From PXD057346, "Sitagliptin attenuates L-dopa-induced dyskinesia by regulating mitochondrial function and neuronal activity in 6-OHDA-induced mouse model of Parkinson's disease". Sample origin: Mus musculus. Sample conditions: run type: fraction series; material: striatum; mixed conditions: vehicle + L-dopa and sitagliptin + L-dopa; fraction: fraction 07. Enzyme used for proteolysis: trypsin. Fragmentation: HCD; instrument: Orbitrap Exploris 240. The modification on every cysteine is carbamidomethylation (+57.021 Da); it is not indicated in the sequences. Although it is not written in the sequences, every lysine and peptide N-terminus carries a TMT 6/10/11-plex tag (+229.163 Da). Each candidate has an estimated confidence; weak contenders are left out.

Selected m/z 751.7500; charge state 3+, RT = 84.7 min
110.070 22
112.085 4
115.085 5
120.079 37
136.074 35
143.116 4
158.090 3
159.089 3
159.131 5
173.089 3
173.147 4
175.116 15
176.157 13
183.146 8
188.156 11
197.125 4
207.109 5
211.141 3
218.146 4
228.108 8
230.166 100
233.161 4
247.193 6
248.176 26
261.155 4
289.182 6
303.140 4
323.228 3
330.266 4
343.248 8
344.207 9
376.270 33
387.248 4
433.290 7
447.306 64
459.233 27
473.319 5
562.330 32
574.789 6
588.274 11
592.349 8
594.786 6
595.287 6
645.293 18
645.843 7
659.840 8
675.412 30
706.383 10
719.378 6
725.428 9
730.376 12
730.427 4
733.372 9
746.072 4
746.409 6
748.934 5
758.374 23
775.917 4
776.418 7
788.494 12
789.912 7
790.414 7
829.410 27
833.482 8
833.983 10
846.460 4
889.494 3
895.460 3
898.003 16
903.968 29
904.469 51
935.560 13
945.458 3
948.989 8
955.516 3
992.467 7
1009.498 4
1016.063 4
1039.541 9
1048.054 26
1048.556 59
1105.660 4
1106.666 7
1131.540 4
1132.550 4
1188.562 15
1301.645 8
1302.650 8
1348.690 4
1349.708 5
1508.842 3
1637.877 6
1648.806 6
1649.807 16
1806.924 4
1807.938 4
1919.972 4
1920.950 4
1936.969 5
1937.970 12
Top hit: NDEGIAYRGLFIIDAK (0.99)
Chemical formula: C97[13C]8H167N23[15N]2O29 | Intensity explained: 63% | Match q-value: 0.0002 | Protein match: Peroxiredoxin-2 (Prdx2, Q61171) | Neutral mass: 2252.228 Da | Residues the ladder does not order: G9-L10
Labelled peaks: [(376.270, "y1"), (447.306, "y2"), (562.330, "y3"), (675.412, "y4"), (788.494, "y5"), (935.560, "y6"), (1105.660, "y8"), (833.482, "y13 2+"), (898.003, "y14 2+"), (955.516, "y15 2+"), (344.207, "b1"), (459.233, "b2"), (588.274, "b3"), (645.293, "b4"), (758.374, "b5"), (829.410, "b6"), (992.467, "b7"), (574.789, "b8 2+"), (659.840, "b10 2+"), (733.372, "b11 2+"), (789.912, "b12 2+"), (846.460, "b13 2+"), (1806.924, "b14"), (903.968, "b14 2+"), (889.494, "y14-NH3 2+"), (1131.540, "b8-NH3"), (1188.562, "b9-NH3"), (594.786, "b9-NH3 2+"), (1301.645, "b10-NH3"), (895.460, "b14-NH3 2+"), (730.376, "a5"), (746.072, "precursor-NH3 3+"), (233.161, "internal-LF-CO"), (261.155, "internal-LF"), (112.085, "R-NH3 immonium"), (120.079, "F immonium"), (136.074, "Y immonium"), (230.166, "whole tag"), (595.287, "b9-NH3 2+ 13C"), (746.409, "precursor-NH3 3+ 13C"), (790.414, "b12 2+ 13C"), (833.983, "y13 2+ 13C"), (904.469, "b14 2+ 13C"), (1132.550, "b8-NH3 13C"), (1302.650, "b10-NH3 13C"), (1807.938, "b14 13C")]